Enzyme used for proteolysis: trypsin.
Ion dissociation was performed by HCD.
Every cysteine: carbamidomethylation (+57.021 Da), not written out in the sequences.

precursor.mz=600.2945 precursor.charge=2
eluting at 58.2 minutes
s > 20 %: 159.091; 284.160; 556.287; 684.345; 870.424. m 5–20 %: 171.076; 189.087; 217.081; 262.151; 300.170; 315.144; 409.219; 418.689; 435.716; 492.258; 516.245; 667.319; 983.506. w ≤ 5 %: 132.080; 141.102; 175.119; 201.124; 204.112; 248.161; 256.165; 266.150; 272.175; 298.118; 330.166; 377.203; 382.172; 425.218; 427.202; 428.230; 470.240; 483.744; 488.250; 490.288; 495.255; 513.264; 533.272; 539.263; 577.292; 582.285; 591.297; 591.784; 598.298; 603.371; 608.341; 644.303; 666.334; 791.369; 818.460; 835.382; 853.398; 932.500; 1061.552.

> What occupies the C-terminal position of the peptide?
Residue: arginine (R).

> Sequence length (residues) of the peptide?
A total of 9 residues.

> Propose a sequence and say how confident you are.
[Acetyl]-SSIWQFFSR - high, 99%

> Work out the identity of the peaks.
* 159.091 = W immonium
* 175.119 = y_1
* 189.087 = a_2
* 201.124 = internal SI
* 217.081 = b_2
* 262.151 = y_2
* 272.175 = internal IW-CO
* 300.170 = internal IW
* 315.144 = internal WQ
* 330.166 = b_3
* 409.219 = y_3
* 427.202 = y_6-NH3^2+
* 428.230 = internal IWQ
* 435.716 = y_6^2+
* 483.744 = y_7-NH3^2+
* 488.250 = a_4
* 492.258 = y_7^2+
* 516.245 = b_4
* 539.263 = y_4-NH3
* 556.287 = y_4
* 591.784 = precursor-NH3^2+
* 644.303 = b_5
* 666.334 = y_5-H2O
* 667.319 = y_5-NH3
* 684.345 = y_5
* 791.369 = b_6
* 853.398 = y_6-NH3
* 870.424 = y_6
* 983.506 = y_7

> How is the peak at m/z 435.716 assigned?
The peak at m/z 435.716 comes from y_6^2+, that is, the last 6 residues (WQFFSR), charge 2+.

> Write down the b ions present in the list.
b2, b3, b4, b5 and b6.